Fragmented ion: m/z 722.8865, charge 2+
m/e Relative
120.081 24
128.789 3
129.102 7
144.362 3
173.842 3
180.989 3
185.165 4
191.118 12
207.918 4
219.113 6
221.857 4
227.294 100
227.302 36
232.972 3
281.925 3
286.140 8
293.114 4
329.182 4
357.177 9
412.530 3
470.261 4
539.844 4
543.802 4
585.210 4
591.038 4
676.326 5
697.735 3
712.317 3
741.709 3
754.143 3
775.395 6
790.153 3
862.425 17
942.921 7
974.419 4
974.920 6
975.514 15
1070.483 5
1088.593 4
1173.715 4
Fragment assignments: 676.326 [y6] | 775.395 [y7 +V] | 862.425 [y8 +S] | 975.514 [y9 +L] | 1088.593 [y10 +I] | 286.140 [b3 +LGD] | 357.177 [b4 +A] | 470.261 [b5 +I] | 329.182 [a4]
Best candidate: LGDAILSVN(deam)GTDLR
Confidence in the match: likely
Measured neutral mass: 1443.758 Da

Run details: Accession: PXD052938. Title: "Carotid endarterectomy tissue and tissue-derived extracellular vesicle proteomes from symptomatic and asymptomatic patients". Sample source (organism): Homo sapiens. Proteolytic enzyme: trypsin. Fragment spectra were generated by HCD and measured on Orbitrap Exploris 480.